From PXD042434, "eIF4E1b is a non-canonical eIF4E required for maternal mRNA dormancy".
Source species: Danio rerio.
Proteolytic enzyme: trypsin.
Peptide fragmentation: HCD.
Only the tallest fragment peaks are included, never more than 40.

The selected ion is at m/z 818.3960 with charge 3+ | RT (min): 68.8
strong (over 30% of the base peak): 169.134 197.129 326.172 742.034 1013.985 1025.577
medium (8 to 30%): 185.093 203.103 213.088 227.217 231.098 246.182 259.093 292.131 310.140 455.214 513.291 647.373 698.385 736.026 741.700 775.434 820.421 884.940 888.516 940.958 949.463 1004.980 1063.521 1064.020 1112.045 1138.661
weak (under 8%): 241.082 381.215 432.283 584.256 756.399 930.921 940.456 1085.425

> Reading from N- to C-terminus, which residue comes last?
Lysine [K].

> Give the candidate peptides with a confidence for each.
ETPVEEEEDEQLHLQSQSVVK
P(correct): 99%

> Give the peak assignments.
169.13: PV-CO internal | 197.13: PV internal | 203.10: a2 | 213.09: b2-H2O | 231.10: b2 | 241.08: EE-H2O internal | 246.18: y2 | 259.09: EE internal | 310.14: b3-H2O | 326.17: PVE internal | 432.28: y4 | 455.21: PVEE internal | 513.29: y9^2 | 584.26: PVEEE internal | 647.37: y6 | 698.39: y12^2 | 741.70: y19^3 | 742.03: y19^3 iso1 | 775.43: y7 | 820.42: y14^2 | 884.94: y15^2 | 888.52: y8 | 940.46: y16-H2O^2 | 940.96: y16-NH3^2 | 949.46: y16^2 | 1004.98: y17-H2O^2 | 1013.99: y17^2 | 1025.58: y9 | 1063.52: y18^2 | 1064.02: y18^2 iso1 | 1112.05: y19^2 | 1138.66: y10